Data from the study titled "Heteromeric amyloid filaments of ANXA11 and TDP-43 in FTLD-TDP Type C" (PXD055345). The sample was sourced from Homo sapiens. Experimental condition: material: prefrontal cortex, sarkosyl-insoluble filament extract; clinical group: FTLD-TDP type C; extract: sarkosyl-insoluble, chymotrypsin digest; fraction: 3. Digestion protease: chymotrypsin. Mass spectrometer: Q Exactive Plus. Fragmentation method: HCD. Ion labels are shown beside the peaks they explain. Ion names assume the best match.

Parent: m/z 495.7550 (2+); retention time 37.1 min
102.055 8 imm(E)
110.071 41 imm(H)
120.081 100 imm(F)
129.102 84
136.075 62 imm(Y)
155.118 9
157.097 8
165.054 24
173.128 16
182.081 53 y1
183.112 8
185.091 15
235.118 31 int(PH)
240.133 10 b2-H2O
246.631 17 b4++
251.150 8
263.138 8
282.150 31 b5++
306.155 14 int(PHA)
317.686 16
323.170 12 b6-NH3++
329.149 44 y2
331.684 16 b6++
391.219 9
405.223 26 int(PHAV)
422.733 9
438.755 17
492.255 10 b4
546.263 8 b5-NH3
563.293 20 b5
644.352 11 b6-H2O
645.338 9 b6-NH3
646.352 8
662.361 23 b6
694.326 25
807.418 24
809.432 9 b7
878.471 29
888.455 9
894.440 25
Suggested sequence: KEPHAVFY
Match confidence: 99%
Other candidates: none
Mods: none
Cleavages seen: 4 of 7
From protein: Protein kinase C beta type (PRKCB, P05771)
Position in protein: 439-446
Species: Homo sapiens
Measured neutral mass: 989.495 Da
Order not shown by the fragments: K1-H4